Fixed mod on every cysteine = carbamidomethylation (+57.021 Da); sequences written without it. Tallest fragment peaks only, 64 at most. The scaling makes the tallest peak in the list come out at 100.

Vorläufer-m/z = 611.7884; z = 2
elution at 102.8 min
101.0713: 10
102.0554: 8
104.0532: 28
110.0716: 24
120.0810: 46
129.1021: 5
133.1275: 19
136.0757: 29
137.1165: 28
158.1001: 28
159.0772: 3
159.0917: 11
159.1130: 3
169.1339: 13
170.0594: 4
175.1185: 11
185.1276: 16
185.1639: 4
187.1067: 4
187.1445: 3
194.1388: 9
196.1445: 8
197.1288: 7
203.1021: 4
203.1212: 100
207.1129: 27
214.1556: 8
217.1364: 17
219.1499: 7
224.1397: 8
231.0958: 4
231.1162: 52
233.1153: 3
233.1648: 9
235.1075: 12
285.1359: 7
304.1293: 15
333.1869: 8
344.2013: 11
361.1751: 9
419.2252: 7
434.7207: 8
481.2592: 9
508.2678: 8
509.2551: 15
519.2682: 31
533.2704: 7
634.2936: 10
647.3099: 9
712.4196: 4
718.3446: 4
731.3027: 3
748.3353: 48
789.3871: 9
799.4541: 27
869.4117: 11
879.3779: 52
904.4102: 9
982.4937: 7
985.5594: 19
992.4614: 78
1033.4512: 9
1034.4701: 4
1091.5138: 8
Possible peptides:
1) MVLMNDWSAR (firm, 99%)
Mods: none; Molecular formula: C52H83N15O15S2; Monoisotopic mass: 1221.5634 Da; Mass error: -1.0 ppm; Protein match: Fumarylacetoacetase (FAH, P16930); Species: Homo sapiens
Peak annotations:
- immonium M, 104.0532
- int. SA, 159.0772
- immonium W, 159.0917
- y1, 175.1185
- a2, 203.1212
- b2, 231.1162
- y3, 333.1869
- b3, 344.2013
- y4, 519.2682
- y5, 634.2936
- y6-NH3, 731.3027
- y6, 748.3353
- y7, 879.3779
- y8, 992.4614

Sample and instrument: Sample from Homo sapiens. Recorded for this sample: material: cultured cells; method: SILAC triplex (light, medium, heavy), Q Exactive HCD DDA; mixed cell types: embryonic stem cells, embryonic stem cell-derived MSC, bone marrow-derived MSC; extract: chromatin-bound protein fraction; fraction: 5. Peptides were fragmented with HCD.